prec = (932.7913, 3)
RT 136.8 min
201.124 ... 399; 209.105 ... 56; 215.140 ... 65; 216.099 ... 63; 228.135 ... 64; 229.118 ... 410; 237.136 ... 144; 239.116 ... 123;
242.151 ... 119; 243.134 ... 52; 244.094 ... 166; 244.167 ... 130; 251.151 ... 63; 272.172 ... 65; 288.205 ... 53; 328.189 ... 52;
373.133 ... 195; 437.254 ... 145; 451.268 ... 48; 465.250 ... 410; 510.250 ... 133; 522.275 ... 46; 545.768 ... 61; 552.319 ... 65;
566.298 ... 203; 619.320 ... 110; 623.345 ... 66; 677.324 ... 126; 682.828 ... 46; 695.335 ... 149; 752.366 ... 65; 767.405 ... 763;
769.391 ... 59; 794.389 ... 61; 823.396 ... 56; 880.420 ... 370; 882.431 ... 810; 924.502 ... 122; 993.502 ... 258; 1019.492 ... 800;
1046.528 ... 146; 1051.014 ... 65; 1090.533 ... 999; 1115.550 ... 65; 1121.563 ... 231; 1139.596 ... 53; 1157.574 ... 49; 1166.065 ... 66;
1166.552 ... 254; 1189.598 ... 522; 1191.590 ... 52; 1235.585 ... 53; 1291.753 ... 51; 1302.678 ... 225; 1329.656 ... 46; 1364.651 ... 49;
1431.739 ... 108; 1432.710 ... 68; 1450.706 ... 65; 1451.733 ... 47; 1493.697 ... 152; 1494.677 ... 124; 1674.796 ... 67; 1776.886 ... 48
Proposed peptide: DLVHTEGQLQNEEIVAHDGSATYLR with an M+1 precursor (probable, 90%)
PTMs: none | Molecular formula: C119H187N35O43 | Protein's organism: Homo sapiens | Observed mass: 2795.352 Da (M+1 peak)
Interpreted peaks:
201.124  a2
209.105  AH internal
215.140  EI-CO internal
216.099  GSA internal
229.118  b2
237.136  VH internal
239.116  HT internal
242.151  QL internal
243.134  EI internal
244.094  NE internal
288.205  y2
328.189  b3
437.254  a4
451.268  y3
465.250  b4
510.250  y9++
545.768  y10++
552.319  y4
566.298  b5
623.345  y5
677.324  b6-H2O
682.828  b12++
695.335  b6
752.366  b7
767.405  y7
823.396  y22+++
880.420  b8
882.431  y8
993.502  b9
1019.492  y9
1051.014  y19++
1090.533  y10
1115.550  y20++
1121.563  b10
1157.574  y21-NH3++
1166.065  y21++
1189.598  y11
1235.585  b11
1302.678  y12
1364.651  b12
1431.739  y13
1493.697  b13
1674.796  y15
1776.886  b16

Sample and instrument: Species: Homo sapiens. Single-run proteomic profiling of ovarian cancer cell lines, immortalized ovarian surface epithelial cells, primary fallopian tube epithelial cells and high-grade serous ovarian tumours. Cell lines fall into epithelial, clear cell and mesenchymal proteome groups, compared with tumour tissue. Conditions of this sample: material: cell line; strain: HEYA8. Digestion was done with trypsin. Fragmentation | HCD.